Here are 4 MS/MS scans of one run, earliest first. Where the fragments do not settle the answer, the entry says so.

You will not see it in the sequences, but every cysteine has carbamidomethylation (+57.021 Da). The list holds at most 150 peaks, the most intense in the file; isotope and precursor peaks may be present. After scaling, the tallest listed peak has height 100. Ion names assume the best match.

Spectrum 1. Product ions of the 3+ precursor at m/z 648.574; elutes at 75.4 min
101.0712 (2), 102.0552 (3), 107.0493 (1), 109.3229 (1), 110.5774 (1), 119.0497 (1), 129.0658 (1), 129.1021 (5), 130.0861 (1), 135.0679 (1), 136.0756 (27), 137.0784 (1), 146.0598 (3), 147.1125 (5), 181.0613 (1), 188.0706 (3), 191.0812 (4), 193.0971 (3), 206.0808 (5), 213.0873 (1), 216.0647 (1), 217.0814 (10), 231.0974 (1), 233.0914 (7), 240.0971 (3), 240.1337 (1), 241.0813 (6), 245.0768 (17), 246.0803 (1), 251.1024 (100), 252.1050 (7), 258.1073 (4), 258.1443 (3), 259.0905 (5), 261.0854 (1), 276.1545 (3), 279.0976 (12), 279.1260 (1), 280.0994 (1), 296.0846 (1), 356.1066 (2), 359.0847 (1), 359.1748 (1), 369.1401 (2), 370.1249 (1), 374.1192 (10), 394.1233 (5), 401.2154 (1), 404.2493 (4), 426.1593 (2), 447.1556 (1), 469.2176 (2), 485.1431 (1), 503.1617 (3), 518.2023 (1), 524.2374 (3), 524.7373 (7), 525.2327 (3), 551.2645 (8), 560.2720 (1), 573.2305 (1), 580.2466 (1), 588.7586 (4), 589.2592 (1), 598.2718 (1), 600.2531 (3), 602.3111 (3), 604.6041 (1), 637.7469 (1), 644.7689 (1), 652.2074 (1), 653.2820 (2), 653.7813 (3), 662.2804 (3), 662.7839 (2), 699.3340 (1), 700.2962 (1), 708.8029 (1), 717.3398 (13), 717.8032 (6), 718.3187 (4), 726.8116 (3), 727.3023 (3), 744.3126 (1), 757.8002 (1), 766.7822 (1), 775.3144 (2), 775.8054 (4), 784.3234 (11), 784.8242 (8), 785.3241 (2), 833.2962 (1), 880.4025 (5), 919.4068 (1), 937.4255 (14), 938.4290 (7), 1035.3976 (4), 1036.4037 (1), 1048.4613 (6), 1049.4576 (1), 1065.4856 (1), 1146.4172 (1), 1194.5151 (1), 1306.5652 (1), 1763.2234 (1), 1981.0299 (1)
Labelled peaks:
mz,ion
251.10,a2
136.08,immonium Y
245.08,internal DE
937.43,y8-98
717.34,y6-98
279.10,b2
784.32,y13-98^2
374.12,internal DEE
217.08,internal DE-28
784.82,y13-98^2 13C
252.11,a2 13C
938.43,y8-98 13C
241.08,internal EE-18
259.09,internal EE
880.40,y7-98
129.10,y1-18
394.12,b3
147.11,y1
404.25,y3
775.81,y12^2
258.11,internal EQ
1035.40,y8
662.28,y11-98^2
503.16,internal DEEE
240.10,internal EQ-18
602.31,y5-98
276.15,y2
726.81,y12-98^2
258.14,y2-18
102.06,immonium E
469.22,y8-98^2
101.07,immonium Q
356.11,internal DEE-18
785.32,y13-98^2 13C2
662.78,y11-98^2 13C
1194.52,y10-98
700.30,y5
1146.42,y9-17
1036.40,y8 13C
231.10,internal EE-28
130.09,y1-17
833.30,y13^2
261.09,b2-18
1065.49,y9-98
766.78,y12-18^2
246.08,internal DE 13C
280.10,b2 13C
573.23,y9-18^2
518.20,y8^2
137.08,immonium Y 13C
637.75,y10-18^2
652.21,b5
359.17,y6-98^2
Candidates, best first:
* DYDEEEQGYDS(+79.97)EKEK	99%

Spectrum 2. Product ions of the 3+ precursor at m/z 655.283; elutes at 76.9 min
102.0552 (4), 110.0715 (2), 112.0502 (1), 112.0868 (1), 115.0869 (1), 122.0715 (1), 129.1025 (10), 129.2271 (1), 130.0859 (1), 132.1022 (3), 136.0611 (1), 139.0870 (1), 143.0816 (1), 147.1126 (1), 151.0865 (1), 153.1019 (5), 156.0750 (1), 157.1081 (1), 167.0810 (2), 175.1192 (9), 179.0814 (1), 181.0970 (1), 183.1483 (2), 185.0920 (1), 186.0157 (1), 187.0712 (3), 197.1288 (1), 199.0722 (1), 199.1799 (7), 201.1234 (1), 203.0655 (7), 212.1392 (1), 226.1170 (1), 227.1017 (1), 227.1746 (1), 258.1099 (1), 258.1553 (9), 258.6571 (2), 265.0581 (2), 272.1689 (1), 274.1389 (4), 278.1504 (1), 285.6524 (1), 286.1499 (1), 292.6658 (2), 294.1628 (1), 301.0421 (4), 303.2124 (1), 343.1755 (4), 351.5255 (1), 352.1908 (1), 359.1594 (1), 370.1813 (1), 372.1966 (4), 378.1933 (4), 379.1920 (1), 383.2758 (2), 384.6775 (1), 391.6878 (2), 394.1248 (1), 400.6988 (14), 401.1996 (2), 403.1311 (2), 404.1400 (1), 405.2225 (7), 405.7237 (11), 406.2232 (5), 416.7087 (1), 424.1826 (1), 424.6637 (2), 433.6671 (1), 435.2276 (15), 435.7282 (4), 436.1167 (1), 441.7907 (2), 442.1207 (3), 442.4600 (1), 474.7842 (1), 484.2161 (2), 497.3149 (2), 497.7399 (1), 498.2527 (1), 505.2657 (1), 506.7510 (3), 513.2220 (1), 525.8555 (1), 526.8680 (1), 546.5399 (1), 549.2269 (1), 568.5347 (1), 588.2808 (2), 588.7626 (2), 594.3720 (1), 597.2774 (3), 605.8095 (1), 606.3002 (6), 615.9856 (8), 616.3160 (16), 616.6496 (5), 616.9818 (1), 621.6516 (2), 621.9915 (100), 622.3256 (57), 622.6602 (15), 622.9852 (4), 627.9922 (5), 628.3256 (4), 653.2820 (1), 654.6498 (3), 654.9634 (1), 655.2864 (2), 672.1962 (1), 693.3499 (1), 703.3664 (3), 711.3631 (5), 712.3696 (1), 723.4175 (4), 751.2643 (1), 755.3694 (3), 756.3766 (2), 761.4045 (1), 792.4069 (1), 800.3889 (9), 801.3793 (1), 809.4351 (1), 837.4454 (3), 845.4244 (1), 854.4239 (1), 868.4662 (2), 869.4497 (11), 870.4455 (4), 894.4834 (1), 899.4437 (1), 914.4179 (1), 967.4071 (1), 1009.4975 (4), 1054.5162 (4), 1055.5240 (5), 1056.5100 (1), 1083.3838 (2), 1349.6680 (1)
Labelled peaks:
mz,ion
435.23,y8-98^2
869.45,y8-98
129.10,y1-18
102.06,immonium E
870.45,y8-98 13C
435.73,y8-98^2 13C
703.37,y6
484.22,y8^2
967.41,y8
303.21,y2
352.19,y6^2
433.67,b8-18^2
505.27,y4
899.44,b9-98
147.11,y1
258.11,b3-18
130.09,y1-17
112.09,immonium R-17
Candidates, best first:
* TSSKESS(+79.97)PIPS(+79.97)PTSDRK	35%
* TS(+79.97)SKESSPIPS(+79.97)PTSDRK	20%
* TSS(+79.97)KESSPIPS(+79.97)PTSDRK	15%
* T(+79.97)SSKESSPIPS(+79.97)PTSDRK	10%
* none of these	20%
Same sequence; the site is what is uncertain.

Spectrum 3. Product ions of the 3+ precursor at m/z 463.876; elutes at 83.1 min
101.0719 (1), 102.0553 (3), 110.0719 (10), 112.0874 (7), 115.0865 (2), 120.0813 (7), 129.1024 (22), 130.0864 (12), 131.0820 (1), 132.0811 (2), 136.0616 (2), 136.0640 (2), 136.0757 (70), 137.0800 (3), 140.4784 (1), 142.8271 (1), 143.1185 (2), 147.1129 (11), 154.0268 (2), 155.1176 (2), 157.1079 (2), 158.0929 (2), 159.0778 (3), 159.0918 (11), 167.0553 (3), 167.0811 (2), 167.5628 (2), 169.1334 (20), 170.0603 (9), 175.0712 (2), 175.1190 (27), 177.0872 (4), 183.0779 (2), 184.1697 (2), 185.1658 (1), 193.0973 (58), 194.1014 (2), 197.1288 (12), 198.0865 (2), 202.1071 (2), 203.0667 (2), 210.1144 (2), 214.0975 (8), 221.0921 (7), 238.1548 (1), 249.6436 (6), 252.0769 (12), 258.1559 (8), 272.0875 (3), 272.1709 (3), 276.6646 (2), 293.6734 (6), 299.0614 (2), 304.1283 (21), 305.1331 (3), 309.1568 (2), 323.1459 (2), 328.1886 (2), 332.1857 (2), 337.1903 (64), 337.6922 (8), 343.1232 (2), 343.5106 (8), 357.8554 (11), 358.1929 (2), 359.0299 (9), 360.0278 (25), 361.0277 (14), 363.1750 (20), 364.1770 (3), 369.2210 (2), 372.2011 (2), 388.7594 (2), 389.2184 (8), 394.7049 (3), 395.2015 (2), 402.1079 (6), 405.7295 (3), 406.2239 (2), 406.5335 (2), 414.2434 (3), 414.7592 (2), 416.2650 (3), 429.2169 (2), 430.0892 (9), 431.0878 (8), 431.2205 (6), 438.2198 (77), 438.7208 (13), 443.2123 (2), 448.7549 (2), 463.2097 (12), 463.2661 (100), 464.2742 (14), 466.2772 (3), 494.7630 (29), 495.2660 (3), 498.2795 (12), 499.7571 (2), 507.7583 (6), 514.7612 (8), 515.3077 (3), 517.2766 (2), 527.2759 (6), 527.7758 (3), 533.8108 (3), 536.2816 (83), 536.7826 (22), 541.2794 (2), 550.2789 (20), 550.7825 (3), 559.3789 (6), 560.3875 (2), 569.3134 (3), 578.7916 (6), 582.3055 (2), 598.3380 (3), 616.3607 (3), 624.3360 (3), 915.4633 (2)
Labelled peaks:
mz,ion
536.28,y10-98^2
438.22,y8^2
136.08,immonium Y
337.19,y6^2
193.10,a2
494.76,y9^2
175.12,y1
536.78,y10-98^2 13C
304.13,b3-98
438.72,y8^2 13C
498.28,y4-17
258.16,y4^2
337.69,y6^2 13C
221.09,b2
112.09,immonium R-17
431.22,parent-98^3
402.11,b3
293.67,y5^2
249.64,y4-17^2
137.08,immonium Y 13C
305.13,b3-98 13C
515.31,y4
495.27,y9^2 13C
159.08,internal SA
394.70,y7^2
569.31,y5-17
429.22,y8-18^2
158.09,y1-17
203.07,internal SD
157.11,y1-18
328.19,y6-18^2
175.07,internal SD-28
194.10,a2 13C
131.08,internal SA-28
Candidates, best first:
* GYT(+79.97)ISDSAPSRR	99%

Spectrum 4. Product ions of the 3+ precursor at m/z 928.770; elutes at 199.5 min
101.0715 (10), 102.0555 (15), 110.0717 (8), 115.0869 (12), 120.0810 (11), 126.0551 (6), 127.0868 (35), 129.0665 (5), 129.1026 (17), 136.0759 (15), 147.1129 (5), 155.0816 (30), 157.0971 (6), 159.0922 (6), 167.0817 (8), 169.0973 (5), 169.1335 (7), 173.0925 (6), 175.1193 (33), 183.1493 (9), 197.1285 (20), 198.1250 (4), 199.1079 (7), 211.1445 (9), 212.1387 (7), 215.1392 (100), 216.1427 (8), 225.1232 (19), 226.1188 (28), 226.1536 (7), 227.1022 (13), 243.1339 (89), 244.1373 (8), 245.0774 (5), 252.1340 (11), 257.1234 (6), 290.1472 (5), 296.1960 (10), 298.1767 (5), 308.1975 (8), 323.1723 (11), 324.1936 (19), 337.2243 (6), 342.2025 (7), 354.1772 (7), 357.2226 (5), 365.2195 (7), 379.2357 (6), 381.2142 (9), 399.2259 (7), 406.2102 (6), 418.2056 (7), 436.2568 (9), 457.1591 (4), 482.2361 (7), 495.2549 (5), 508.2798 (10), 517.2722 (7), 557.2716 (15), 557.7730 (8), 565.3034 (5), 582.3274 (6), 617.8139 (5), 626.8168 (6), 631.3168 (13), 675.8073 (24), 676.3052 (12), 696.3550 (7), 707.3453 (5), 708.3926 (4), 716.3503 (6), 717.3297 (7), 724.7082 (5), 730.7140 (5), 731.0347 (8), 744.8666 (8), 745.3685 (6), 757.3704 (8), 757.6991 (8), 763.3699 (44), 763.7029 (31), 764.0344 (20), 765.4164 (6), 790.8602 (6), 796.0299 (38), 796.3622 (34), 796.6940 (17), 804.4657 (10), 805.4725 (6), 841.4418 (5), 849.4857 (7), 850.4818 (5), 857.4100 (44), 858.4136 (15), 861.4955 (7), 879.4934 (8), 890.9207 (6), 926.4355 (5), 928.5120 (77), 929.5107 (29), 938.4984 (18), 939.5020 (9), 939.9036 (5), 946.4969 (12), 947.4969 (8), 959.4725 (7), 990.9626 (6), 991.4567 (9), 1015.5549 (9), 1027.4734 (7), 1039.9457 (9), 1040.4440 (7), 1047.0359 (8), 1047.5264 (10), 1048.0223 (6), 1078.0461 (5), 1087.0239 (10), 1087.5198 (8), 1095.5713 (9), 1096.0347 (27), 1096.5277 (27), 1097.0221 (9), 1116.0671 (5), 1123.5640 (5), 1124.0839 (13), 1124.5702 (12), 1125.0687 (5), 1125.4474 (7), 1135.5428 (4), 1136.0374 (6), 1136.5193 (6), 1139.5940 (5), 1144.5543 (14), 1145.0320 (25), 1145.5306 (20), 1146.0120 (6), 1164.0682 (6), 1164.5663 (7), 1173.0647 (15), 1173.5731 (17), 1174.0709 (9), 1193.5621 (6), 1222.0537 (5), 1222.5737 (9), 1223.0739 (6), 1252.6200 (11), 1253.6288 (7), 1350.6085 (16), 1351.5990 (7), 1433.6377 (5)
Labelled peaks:
mz,ion
215.14,a2
243.13,b2
857.41,y7
127.09,internal GP-28
175.12,y1
155.08,internal GP
1096.03,y19-98^2
1096.53,y19-98^2 13C
675.81,y11^2
225.12,b2-18
324.19,b3-18
129.10,internal VG-28
1173.57,y21-98^2 13C
1350.61,y11
1173.06,y21-98^2
102.06,a1
858.41,y7 13C
1144.55,y20-98^2
631.32,y5
227.10,internal PE
676.31,y11^2 13C
120.08,immonium F
1252.62,y11-98
252.13,internal GPP
101.07,immonium Q
508.28,internal PPLAE
211.14,internal PL
381.21,b4-18
1174.07,y21-98^2 13C2
1039.95,y17^2
183.15,internal PL-28
991.46,y17-98^2 13C
1097.02,y19-98^2 13C2
244.14,b2 13C
216.14,a2 13C
308.20,internal PPL
342.20,b3
418.21,y3
226.15,internal PK
1027.47,y9-98
717.33,y12-98^2
399.23,b4
1040.44,y17^2 13C
365.22,internal GPPL
1253.63,y11-98 13C
517.27,y4
199.11,internal PE-28
790.86,y13-98^2
990.96,y17-98^2
890.92,y15-98^2
626.82,y11-98^2
379.24,internal PPLA
157.10,internal VG
1222.05,y21^2
939.90,y15^2
290.15,y2
926.44,y8-98
1433.64,y12-98
Candidates, best first:
* ELVGPPLAETVFT(+79.97)PKTS(+79.97)PENVQDR	80%
* ELVGPPLAETVFT(+79.97)PKT(+79.97)SPENVQDR	15%
Same sequence; the site is what is uncertain.

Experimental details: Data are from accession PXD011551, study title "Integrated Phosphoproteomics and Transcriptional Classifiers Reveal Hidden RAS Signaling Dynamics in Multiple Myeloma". The origin of the sample is Homo sapiens. Recorded for this sample: health: multiple myeloma; strain: MM.1S; extract: phosphopeptide enrichment (Fe3+-IMAC). The proteins were cleaved with trypsin. MS instrument: Q Exactive Plus | fragmentation: HCD.